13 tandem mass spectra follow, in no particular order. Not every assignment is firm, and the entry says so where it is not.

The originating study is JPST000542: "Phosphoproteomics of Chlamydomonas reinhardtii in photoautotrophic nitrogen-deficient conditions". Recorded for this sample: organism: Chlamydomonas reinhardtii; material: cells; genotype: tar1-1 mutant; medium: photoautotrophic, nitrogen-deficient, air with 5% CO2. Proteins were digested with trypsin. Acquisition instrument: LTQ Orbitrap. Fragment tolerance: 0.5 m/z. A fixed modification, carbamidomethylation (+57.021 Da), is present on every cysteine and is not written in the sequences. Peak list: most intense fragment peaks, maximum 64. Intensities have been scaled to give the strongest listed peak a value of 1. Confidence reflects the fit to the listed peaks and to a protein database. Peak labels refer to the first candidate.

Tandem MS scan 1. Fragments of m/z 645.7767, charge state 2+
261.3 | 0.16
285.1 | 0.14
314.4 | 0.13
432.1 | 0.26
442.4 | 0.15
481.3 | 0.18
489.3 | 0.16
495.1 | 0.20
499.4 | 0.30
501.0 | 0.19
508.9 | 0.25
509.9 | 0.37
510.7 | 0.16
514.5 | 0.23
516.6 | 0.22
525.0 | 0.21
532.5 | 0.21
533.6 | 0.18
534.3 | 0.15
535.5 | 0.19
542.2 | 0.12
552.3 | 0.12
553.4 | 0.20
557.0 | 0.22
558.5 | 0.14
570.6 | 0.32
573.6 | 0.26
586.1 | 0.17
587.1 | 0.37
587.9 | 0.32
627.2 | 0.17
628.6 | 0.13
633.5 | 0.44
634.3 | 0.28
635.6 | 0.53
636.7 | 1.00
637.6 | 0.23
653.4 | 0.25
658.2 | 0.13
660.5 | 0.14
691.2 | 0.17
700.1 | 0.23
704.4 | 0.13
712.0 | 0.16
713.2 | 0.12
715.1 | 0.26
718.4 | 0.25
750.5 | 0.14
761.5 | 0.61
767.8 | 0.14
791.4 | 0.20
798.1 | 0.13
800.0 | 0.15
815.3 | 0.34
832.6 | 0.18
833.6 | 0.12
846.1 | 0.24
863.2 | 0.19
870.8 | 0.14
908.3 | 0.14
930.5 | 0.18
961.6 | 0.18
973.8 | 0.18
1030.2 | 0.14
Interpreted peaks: b4-H3PO4 (285.1), b6-H3PO4 (489.3), b6 (587.1), y7 (633.5), precursor-H2O^2 (636.7), b7 (658.2), y8 (704.4), b9-H3PO4 (718.4), y9 (761.5), b12-H3PO4 or y11-H2O (961.6)
Proposed sequence: SGS[Phospho]AFGASASGVGR (medium, 65%); or S[Phospho]GSAFGASASGVGR (very low, 30%)

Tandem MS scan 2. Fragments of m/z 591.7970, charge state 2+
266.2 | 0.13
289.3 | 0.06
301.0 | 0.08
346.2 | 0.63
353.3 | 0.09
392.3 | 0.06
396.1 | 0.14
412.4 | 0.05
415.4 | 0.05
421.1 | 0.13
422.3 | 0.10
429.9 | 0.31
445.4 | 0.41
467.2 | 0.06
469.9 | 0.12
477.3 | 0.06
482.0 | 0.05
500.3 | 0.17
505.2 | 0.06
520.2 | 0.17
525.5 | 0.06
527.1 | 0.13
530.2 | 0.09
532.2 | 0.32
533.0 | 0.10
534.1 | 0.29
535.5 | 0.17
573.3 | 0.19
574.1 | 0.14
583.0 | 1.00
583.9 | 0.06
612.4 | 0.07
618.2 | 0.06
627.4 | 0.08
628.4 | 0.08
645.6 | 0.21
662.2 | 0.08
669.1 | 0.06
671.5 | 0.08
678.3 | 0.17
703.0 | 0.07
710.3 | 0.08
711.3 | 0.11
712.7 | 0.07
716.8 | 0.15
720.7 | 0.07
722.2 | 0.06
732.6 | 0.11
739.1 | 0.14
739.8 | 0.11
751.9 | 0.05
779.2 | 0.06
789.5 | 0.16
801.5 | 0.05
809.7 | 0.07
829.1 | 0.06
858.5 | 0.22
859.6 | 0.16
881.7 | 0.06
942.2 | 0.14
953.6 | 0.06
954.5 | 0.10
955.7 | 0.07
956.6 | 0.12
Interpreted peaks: y3 (289.3), y4 (346.2), b4-H3PO4 (353.3), y10-H3PO4^2 (429.9), y5 (445.4), b5-H2O (520.2), y6 (532.2), y11^2 (535.5), precursor-H2O^2 (583.0), y7-H2O (627.4), y7-NH3 (628.4), y7 (645.6), y8 (732.6), y9 (789.5), y10-H3PO4 (858.5), y10 (956.6)
Proposed sequence: LLS[Phospho]GSLSVGGGR (high, 98%)
Stretches of unproven order: G10-R12

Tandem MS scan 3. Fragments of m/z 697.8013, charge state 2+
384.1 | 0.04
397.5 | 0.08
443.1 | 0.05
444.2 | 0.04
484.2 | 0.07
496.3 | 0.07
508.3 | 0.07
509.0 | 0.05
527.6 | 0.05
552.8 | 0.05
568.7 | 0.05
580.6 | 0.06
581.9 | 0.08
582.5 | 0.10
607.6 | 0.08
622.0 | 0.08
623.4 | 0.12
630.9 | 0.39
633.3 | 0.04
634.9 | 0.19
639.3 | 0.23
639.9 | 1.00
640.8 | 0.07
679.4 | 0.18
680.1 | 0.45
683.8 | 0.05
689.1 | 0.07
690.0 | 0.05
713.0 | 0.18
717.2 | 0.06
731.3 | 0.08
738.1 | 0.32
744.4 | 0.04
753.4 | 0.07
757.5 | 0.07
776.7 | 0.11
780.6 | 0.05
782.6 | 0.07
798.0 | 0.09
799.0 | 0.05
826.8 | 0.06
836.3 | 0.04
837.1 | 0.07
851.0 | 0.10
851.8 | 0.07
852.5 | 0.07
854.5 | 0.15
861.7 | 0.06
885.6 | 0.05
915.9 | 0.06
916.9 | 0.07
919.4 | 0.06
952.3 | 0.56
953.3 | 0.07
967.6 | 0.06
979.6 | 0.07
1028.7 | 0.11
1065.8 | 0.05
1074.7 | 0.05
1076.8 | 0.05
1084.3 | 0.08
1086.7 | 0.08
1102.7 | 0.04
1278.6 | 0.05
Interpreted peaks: b4 (443.1), y4 (484.2), b6-H2O (639.3), y6-H3PO4 (639.9), y6-H3PO4 isotope (640.8), y6 (738.1), b7 (744.4), y7-H3PO4 (753.4), y8-H3PO4 (854.5), y8 (952.3), y8 isotope (953.3), y9-H3PO4 (967.6)
Proposed sequence: ESLLTLSS[Phospho]S[Phospho]AAR (low, 55%); or ESLLTLS[Phospho]SS[Phospho]AAR (very low, 30%); or ESLLTLS[Phospho]S[Phospho]SAAR (very low, 10%)

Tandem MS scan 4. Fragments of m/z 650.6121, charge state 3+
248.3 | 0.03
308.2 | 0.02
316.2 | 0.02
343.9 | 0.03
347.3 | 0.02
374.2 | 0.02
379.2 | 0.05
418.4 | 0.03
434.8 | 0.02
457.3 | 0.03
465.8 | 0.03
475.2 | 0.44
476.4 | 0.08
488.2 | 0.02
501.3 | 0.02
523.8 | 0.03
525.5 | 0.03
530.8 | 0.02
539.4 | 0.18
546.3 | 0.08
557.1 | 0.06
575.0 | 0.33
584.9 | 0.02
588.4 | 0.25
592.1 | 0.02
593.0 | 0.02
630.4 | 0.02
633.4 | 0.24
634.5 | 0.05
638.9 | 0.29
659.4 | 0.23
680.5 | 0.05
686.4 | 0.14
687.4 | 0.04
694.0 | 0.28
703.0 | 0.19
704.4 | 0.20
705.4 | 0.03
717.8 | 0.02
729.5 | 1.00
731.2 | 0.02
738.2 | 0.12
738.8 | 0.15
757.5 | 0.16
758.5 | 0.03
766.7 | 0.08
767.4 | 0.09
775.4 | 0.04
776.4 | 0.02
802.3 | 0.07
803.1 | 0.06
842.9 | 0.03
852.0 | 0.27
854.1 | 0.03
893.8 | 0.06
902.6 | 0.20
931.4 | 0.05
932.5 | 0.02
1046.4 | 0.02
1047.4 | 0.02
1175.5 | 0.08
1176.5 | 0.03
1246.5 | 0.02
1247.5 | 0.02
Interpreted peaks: b5-H2O (488.2), b12-H3PO4^2 (539.4), y6 (546.3), b13-H3PO4^2 or y18^3 (575.0), b12^2 (588.4), y7 (633.4), y7 isotope (634.5), b14^2 (659.4), y8-H2O (686.4), b15-H2O^2 (694.0), b15^2 (703.0), y8 (704.4), y8 isotope (705.4), y9-H2O (757.5), y9 (775.4), y9 isotope (776.4), b12 (1175.5), b13 (1246.5)
Proposed sequence: VAGPT[Phospho]PGGGPHS[Phospho]AASGSGIGR (fairly high, 90%)
Stretches of unproven order: V1-S12, G16-R21

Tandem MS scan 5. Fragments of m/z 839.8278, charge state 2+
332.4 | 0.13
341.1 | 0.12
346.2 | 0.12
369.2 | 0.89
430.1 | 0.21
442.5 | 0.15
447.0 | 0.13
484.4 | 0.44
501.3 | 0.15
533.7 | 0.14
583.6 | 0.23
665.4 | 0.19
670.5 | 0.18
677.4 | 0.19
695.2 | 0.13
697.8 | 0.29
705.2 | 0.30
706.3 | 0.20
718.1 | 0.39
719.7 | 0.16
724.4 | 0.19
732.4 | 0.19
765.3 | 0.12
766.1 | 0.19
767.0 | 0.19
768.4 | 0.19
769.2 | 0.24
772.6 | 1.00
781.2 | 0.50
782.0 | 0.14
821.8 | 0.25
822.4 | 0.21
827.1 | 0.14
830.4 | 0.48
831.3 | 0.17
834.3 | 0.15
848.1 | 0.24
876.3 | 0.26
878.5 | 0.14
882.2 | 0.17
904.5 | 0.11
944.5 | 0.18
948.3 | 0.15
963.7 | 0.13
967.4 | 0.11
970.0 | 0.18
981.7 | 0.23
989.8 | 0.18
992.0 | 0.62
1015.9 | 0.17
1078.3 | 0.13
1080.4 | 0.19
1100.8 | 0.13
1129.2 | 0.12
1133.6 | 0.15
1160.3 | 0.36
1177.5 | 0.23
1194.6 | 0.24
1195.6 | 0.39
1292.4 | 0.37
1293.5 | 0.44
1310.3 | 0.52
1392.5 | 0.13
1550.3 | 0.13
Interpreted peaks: y3 (369.2), y4 (484.4), y5 (583.6), y6-H2O (732.4), b8-NH3 (765.3), precursor-H2O^2 (830.4), b11-H2O (1177.5), b11 (1195.6), b12-H2O (1292.4), b12-NH3 (1293.5), b12 (1310.3)
Proposed sequence: QPS[Phospho]ASSSGFS[Phospho]VDPPR (very low, 30%); or QPSAS[Phospho]SSGFS[Phospho]VDPPR (very low, 10%); or QPS[Phospho]ASSS[Phospho]GFSVDPPR (very low, 10%); or QPS[Phospho]ASS[Phospho]SGFSVDPPR (very low, 10%)

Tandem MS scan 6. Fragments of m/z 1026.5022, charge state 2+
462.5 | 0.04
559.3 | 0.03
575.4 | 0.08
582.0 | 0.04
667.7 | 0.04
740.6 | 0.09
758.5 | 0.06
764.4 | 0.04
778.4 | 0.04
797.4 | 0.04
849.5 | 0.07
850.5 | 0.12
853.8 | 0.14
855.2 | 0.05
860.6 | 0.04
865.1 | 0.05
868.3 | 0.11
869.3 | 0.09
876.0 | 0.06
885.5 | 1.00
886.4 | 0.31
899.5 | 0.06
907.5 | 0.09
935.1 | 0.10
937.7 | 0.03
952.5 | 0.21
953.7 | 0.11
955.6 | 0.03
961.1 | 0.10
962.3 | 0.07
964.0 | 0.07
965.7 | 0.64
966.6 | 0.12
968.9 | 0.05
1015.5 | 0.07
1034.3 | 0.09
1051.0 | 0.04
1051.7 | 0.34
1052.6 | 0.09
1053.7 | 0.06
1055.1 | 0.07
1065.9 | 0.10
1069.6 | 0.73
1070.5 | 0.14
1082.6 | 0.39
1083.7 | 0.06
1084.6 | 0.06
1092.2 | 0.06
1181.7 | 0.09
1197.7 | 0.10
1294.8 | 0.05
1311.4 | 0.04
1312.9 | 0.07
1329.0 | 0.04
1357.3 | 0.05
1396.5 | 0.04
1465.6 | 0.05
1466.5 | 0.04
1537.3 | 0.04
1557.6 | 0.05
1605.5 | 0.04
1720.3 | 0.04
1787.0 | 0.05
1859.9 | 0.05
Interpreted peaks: a6 (559.3), y5 (575.4), b8 (758.5), y8-H2O (868.3), y9-H3PO4 (885.5), y8 (886.4), b10-H2O (952.5), y19-H2O^2 (961.1), b11-H2O (1051.7), b11 (1069.6), b11 isotope (1070.5), y10 (1082.6), y11-H3PO4 (1083.7), y11 (1181.7), y12 (1294.8), y14 (1465.6), y14 isotope (1466.5), b19-H2O (1859.9)
Proposed sequence: LSDASLGNIVVPS[Phospho]GSLETGR (low, 50%); or LSDASLGNIVVPSGS[Phospho]LETGR (very low, 35%)

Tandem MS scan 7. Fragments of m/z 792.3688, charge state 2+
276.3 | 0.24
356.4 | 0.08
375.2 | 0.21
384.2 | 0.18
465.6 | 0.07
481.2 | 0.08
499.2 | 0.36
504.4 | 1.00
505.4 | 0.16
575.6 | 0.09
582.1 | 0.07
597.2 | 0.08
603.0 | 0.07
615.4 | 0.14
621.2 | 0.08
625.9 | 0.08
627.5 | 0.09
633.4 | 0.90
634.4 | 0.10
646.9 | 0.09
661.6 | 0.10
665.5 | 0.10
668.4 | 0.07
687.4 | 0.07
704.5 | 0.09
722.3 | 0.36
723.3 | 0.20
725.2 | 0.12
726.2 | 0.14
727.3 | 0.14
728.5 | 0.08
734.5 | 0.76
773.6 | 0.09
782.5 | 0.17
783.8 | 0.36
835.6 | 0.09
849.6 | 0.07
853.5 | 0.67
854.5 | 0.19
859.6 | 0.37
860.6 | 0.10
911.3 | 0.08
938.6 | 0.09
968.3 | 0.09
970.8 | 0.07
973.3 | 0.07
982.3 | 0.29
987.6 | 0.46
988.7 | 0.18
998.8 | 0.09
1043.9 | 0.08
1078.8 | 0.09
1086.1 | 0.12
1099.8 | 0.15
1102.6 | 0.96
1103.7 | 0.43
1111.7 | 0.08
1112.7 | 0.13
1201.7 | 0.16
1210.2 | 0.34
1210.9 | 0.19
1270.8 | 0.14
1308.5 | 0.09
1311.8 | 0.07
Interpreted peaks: y2 (276.3), y3 (375.2), b5-H3PO4 (384.2), b6-H3PO4 (499.2), y4 (504.4), y4 isotope (505.4), b6 (597.2), y5-H2O (615.4), y5 (633.4), y5 isotope (634.4), b7 (725.2), precursor-H2O^2 (783.8), b9-H3PO4 (853.5), b9-H3PO4 isotope (854.5), y7 (859.6), y7 isotope (860.6), y8 (987.6), y8 isotope (988.7), y9 (1102.6), y9 isotope (1103.7), b11-H3PO4 (1111.7), y10 (1201.7), b12 (1308.5), b13-H3PO4 (1311.8)
Proposed sequence: T[Phospho]GGSVDQLLEEVTR (medium, 65%); or TGGS[Phospho]VDQLLEEVTR (very low, 30%)

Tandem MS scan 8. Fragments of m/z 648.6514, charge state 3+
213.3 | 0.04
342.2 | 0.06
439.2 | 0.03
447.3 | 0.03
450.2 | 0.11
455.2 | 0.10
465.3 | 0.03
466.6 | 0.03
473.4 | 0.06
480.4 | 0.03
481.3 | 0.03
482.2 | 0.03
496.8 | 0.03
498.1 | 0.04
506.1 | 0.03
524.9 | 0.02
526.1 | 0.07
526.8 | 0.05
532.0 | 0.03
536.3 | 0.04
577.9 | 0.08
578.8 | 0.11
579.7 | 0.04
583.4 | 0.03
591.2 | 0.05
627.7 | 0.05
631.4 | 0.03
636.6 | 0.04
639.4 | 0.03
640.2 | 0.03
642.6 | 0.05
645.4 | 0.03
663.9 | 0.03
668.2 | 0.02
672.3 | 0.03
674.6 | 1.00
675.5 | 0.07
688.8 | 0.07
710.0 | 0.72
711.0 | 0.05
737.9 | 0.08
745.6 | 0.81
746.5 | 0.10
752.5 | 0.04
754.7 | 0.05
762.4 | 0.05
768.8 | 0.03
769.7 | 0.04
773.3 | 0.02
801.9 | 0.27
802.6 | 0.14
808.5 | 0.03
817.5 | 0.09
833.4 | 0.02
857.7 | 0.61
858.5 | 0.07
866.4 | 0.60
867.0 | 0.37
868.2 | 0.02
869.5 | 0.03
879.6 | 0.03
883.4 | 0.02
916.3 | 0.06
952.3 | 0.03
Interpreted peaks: b3 (342.2), y4 (450.2), b4 (455.2), y17^3 (577.9), y13^2 (674.6), y14^2 (710.0), y15^2 (745.6), y16^2 (801.9), y17-H3PO4^2 (817.5), y17^2 (866.4), y8 (952.3)
Proposed sequence: LVELAAPAGAVTS[Phospho]PHAGM[Oxidation]R (fairly high, 90%); or LVELAAPAGAVT[Phospho]SPHAGM[Oxidation]R (very low, 5%)
Stretches of unproven order: L1-V2, P7-V11, T12-H15, A16-R19

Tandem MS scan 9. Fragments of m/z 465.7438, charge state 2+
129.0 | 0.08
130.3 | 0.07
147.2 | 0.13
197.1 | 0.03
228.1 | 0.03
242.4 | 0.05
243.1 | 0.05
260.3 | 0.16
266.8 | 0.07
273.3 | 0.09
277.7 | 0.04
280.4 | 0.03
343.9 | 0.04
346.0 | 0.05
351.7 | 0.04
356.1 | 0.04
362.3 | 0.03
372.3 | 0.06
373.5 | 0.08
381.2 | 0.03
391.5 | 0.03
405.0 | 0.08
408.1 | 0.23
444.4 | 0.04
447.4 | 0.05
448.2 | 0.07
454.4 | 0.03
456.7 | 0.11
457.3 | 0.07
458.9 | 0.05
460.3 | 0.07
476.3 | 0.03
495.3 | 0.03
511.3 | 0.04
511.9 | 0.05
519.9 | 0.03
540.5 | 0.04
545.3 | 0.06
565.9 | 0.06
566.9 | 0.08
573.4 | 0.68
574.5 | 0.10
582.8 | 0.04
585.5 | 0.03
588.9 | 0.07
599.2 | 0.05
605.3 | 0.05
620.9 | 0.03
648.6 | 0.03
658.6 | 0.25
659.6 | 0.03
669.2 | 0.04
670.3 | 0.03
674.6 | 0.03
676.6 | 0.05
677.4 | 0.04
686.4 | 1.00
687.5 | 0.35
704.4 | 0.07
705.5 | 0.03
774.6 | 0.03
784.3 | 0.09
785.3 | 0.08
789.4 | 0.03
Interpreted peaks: a1 or y1-H2O (129.0), y1 (147.2), b2 (228.1), y2 (260.3), precursor-H2O^2 (456.7), b4-H3PO4 (460.3), b5-H3PO4 (573.4), b5-H3PO4 isotope (574.5), y5-H3PO4 (605.3), y6-H3PO4 (676.6), b6-H3PO4 (686.4), b6-H3PO4 isotope (687.5), y6 (774.6), b6 (784.3)
Proposed sequence: RAYS[Phospho]ILK (low, 50%); or RAYS[Phospho]LLK (low, 50%)

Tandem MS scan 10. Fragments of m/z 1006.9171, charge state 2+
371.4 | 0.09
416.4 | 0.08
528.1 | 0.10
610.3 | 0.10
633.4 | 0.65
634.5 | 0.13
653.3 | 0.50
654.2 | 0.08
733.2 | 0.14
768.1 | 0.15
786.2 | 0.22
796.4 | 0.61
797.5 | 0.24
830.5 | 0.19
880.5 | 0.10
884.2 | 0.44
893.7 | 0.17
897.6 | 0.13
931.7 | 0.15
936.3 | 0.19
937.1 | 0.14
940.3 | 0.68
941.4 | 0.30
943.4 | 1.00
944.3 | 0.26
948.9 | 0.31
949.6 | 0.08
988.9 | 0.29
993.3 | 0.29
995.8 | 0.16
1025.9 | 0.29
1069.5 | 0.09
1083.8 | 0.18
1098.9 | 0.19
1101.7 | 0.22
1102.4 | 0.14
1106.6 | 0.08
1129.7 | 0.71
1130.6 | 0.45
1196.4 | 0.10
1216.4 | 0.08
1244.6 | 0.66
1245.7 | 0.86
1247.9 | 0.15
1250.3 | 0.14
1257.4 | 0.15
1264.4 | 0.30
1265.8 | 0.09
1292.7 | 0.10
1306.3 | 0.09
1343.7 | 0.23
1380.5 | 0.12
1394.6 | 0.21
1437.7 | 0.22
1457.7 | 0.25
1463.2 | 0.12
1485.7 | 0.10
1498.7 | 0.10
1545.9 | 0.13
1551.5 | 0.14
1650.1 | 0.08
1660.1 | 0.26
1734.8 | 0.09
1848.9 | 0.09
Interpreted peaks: y6 (633.4), y6 isotope (634.5), b6-NH3 (653.3), b6-NH3 isotope (654.2), y7 (796.4), y7 isotope (797.5), y14^2 (830.5), b8 (884.2), y8 (943.4), y8 isotope (944.3), y9 (1129.7), y9 isotope (1130.6), y10 (1244.6), y11 (1343.7), b11 (1380.5), y12 (1457.7), b13-H3PO4 (1498.7)
Proposed sequence: S[Phospho]SVDSNVDWFYSEAAQK (medium, 65%); or SS[Phospho]VDSNVDWFYSEAAQK (very low, 35%)

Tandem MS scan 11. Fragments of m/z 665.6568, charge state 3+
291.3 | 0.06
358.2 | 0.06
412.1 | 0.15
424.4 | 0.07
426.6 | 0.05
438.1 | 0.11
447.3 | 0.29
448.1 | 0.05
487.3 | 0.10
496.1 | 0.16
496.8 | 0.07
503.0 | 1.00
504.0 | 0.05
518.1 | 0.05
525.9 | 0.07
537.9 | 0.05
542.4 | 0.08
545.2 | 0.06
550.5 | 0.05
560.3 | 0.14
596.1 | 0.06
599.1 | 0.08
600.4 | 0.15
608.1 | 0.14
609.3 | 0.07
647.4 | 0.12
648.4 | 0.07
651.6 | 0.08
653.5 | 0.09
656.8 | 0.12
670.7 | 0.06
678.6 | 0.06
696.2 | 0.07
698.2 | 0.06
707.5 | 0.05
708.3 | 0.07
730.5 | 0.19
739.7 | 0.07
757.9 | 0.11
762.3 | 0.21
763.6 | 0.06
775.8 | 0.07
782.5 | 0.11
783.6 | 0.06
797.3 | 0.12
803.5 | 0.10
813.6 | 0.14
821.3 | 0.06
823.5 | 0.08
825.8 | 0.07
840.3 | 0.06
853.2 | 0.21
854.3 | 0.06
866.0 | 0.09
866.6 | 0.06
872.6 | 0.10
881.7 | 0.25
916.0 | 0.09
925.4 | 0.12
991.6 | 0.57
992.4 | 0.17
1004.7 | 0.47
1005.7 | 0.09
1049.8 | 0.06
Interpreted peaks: y3 (291.3), b9-H3PO4^2 (412.1), b10-H3PO4^2 (447.3), b10-H2O^2 (487.3), b10^2 or b11-H3PO4^2 (496.1), y9^2 (503.0), b12-H3PO4^2 (560.3), b12-H2O^2 (600.4), y6-H2O (647.4), b13-H2O^2 (656.8), b14-H2O^2 (730.5), y14^2 (763.6), b15^2 (803.5), b16^2 (853.2), b17-H2O^2 (872.6), b17^2 (881.7), b18-H2O^2 (916.0), b18^2 (925.4), b10 (991.6), b10 isotope (992.4), y9 (1004.7), y9 isotope (1005.7)
Proposed sequence: S[Phospho]GSGTVTHLAPELFQVGSK (low, 60%); or SGS[Phospho]GTVTHLAPELFQVGSK (very low, 30%); or SGSGT[Phospho]VTHLAPELFQVGSK (very low, 5%)

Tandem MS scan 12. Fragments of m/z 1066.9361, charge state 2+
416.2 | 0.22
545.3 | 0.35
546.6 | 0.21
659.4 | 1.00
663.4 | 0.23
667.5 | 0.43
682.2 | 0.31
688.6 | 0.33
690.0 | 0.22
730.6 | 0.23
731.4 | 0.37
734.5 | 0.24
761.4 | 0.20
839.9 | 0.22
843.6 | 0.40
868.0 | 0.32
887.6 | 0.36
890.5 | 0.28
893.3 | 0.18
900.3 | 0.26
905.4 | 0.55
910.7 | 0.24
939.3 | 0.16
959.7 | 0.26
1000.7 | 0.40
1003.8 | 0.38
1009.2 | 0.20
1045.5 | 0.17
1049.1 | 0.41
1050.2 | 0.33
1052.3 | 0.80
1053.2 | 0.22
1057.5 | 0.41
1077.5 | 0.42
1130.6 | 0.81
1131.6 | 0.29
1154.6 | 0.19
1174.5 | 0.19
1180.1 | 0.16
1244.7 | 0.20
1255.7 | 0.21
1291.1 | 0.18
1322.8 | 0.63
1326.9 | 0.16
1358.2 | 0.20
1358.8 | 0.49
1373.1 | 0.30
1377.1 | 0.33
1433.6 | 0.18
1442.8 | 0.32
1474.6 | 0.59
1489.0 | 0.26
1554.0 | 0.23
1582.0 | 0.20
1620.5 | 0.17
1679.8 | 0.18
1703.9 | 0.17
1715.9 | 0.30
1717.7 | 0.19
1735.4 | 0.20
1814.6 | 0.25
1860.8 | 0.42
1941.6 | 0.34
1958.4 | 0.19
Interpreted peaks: y3 (416.2), y4 (545.3), y5 (659.4), b6-H3PO4 (663.4), y6 (730.6), b6 (761.4), y7 (843.6), b7 (890.5), b8-H3PO4 (905.4), precursor-H2O^2 (1057.5), b10-H3PO4 (1077.5), y10 (1130.6), y10 isotope (1131.6), b13 (1474.6), y15 (1703.9), b15 (1717.7), b17-H3PO4 (1860.8)
Proposed sequence: S[Phospho]FDSEDELDGDLANELQR (medium, 75%); or SFDS[Phospho]EDELDGDLANELQR (very low, 20%)

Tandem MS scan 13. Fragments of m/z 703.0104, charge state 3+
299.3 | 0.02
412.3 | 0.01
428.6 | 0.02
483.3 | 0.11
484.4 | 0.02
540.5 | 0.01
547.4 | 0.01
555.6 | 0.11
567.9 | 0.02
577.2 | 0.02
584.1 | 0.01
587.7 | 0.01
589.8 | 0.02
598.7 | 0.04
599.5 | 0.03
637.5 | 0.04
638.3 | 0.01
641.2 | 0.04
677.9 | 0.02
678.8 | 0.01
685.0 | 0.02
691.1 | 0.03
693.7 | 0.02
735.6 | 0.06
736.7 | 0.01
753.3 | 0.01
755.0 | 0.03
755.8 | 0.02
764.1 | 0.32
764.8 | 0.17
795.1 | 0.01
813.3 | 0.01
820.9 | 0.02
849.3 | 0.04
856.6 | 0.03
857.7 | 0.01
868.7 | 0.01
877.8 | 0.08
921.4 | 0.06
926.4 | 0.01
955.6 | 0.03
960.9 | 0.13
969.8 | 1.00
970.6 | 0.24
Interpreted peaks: b6-H3PO4 (483.3), b6-H3PO4 isotope (484.4), y10^2 (555.6), y11^2 (598.7), y13^2 (677.9), y14^2 (735.6), y15-H2O^2 (755.0), y15^2 (764.1), b16-H2O^2 (764.8), y17^2 (849.3), y8 (856.6), y8 isotope (857.7), y18^2 (877.8), y20-H3PO4^2 (955.6), y19^2 (960.9)
Proposed sequence: VSS[Phospho]GGIGDGTSPRPPTVTSVR (medium, 70%); or VS[Phospho]SGGIGDGTSPRPPTVTSVR (very low, 30%)